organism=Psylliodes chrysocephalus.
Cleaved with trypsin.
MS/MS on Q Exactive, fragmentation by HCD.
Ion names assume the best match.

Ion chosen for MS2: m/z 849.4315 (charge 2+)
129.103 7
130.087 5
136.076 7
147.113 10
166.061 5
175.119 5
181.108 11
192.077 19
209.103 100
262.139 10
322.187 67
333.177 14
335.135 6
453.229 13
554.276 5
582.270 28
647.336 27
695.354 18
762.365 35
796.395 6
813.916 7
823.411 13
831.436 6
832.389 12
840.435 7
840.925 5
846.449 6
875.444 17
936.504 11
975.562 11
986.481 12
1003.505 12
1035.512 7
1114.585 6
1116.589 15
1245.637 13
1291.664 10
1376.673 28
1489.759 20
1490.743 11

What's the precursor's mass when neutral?
1696.848 Da, from (m/z − 1.00728) × 2.

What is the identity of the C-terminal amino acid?
Residue: lysine (K).

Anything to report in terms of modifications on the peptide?
Yes; deamidation on N9.

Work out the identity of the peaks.
mz,ion
147.113,y1
262.139,y2
333.177,y3
647.336,y7
762.365,y8
875.444,y9
1003.505,y10
1116.589,y11
1245.637,y12
1376.673,y13
1489.759,y14
813.916,y15++
209.103,b2
322.187,b3
453.229,b4
582.270,b5
695.354,b6
823.411,b7
936.504,b8
129.103,y1-H2O
130.087,y1-NH3
986.481,y10-NH3
181.108,a2
554.276,a5

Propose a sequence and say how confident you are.
#1 AHIMEIQLN[Deamidated]GGTVADK (99%)